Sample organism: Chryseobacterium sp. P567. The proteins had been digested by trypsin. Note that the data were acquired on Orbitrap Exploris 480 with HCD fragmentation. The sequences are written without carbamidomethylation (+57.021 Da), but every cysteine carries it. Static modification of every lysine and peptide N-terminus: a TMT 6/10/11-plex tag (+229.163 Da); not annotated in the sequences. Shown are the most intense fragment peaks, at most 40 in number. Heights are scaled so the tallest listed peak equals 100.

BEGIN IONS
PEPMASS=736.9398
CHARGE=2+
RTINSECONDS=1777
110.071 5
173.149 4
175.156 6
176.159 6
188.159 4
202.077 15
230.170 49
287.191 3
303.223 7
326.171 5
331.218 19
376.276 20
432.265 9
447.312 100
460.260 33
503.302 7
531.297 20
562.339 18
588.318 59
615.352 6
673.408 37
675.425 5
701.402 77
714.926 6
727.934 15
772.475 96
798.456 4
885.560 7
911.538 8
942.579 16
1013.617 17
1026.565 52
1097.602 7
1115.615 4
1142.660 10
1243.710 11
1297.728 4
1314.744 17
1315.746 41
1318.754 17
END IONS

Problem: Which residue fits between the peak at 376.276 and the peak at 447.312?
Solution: Between the peaks lies a gap of 71.036, matching alanine (A), for which the residue mass is 71.037.

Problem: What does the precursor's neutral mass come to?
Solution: 1471.865 Da, which is the difference m/z − 1.00728 multiplied by 2.

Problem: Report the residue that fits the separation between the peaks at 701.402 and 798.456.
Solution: Difference 97.054, in line with proline (P) (residue mass 97.053).

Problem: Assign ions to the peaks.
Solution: {"376.276": "y1", "447.312": "y2", "562.339": "y3", "675.425": "y4", "772.475": "y5", "885.560": "y6", "942.579": "y7", "1013.617": "y8", "1142.660": "y9", "331.218": "b1", "460.260": "b2", "531.297": "b3", "588.318": "b4", "701.402": "b5", "798.456": "b6", "911.538": "b7", "1026.565": "b8", "1097.602": "b9", "303.223": "a1", "432.265": "a2", "503.302": "a3", "673.408": "a5", "727.934": "parent-H2O^2", "326.171": "PLD internal", "230.170": "tag ion"}

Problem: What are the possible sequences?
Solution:
1. TEAGLPLDAK | 0.99

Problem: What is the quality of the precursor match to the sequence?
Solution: The theoretical m/z is 736.9399, which gives an error of -0.1 ppm.

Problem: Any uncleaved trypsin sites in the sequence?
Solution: Zero missed sites.

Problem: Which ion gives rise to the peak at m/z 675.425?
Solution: Ion: y4. m/z: 675.425. Corresponds to the last 4 residues (LDAK), charge 1+.